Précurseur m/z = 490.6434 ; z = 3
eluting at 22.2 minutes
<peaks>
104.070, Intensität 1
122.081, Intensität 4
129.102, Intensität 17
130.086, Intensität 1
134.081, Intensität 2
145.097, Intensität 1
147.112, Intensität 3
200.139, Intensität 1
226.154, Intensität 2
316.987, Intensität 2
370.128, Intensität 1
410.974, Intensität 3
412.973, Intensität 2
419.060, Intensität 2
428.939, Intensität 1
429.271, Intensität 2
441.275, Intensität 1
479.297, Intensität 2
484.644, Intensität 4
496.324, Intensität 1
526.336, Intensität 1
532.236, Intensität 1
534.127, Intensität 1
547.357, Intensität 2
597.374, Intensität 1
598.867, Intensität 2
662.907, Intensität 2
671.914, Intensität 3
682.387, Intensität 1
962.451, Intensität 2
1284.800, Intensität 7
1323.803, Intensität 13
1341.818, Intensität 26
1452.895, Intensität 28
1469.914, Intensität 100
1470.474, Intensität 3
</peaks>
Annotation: 147.112 -> y1, 547.357 -> y5, 1284.800 -> y13, 428.939 -> y13(3+), 1341.818 -> y14, 682.387 -> b8, 526.336 -> b11(2+), 1323.803 -> b14, 129.102 -> y1-H2O, 130.086 -> y1-NH3, 662.907 -> y14-NH3(2+), 484.644 -> parent-H2O(3+), 1469.914 -> parent
Sequence: KGPLATGGIKKSGKK
Probability: 90%
Modifications: none
Precursor neutral mass: 1468.908 Da
Residues the ladder does not order: P3-G8, I9-K10, S12-K14

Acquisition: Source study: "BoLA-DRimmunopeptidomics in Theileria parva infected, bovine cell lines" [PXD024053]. This sample is of Bos taurus origin. Was there a digestion step? No, the peptides were measured without protease treatment.